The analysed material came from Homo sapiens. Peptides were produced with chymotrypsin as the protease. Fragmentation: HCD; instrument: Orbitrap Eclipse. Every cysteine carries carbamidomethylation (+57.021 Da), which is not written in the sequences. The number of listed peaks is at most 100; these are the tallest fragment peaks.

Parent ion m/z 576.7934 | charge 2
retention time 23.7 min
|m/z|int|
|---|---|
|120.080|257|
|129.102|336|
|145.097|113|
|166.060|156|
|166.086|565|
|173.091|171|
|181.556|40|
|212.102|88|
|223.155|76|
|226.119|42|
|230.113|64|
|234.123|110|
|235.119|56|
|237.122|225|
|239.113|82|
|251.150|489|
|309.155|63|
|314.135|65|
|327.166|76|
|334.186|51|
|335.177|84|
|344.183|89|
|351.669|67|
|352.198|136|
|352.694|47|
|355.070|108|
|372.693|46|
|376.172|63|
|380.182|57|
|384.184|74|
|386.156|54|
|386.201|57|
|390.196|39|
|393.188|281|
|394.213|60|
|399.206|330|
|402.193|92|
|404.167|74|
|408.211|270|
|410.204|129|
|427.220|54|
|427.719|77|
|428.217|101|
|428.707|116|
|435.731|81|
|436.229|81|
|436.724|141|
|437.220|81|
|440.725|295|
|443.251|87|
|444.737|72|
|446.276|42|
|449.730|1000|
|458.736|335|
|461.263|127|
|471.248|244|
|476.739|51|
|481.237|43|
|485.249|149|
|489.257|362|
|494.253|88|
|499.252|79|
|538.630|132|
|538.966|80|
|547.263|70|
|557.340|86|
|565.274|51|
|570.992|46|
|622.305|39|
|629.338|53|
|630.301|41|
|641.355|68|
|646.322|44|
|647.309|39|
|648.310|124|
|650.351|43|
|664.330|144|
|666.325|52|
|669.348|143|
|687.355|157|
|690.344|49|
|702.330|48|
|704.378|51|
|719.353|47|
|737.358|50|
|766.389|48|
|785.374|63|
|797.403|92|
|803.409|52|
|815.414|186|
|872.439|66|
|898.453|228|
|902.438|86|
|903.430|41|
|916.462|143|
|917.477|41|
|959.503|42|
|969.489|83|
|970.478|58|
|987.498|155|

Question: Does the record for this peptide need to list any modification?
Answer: None to report.

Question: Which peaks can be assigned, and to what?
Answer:
mz,ion
166.086,y(1) +F
237.122,y(2) +A
664.330,y(6)
902.438,y(8) +TH
251.150,b(2) +IH
352.198,b(3) +T
489.257,b(4) +H
687.355,b(6) +PT
344.183,b(6)²⁺
815.414,b(7) +Q
408.211,b(7)²⁺
916.462,b(8) +T
458.736,b(8)²⁺
987.498,b(9) +A
494.253,b(9)²⁺
646.322,y(6)-H2O
647.309,y(6)-NH3
334.186,b(3)-H2O
471.248,b(4)-H2O
669.348,b(6)-H2O
335.177,b(6)-H2O²⁺
797.403,b(7)-H2O
399.206,b(7)-H2O²⁺
898.453,b(8)-H2O
449.730,b(8)-H2O²⁺
969.489,b(9)-H2O
970.478,b(9)-NH3
485.249,b(9)-H2O²⁺
223.155,a(2)
461.263,a(4)
959.503,a(9)
145.097,int TA-CO
173.091,int TA
212.102,int TQ-H2O
230.113,int TQ
235.119,int HP
239.113,int HT
309.155,int PTQ-H2O
327.166,int PTQ
376.172,int HTH
428.217,int PTQT
499.252,int PTQTA
120.080,immonium F

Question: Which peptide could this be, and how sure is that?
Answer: IHTHPTQTAF (confidence 99%)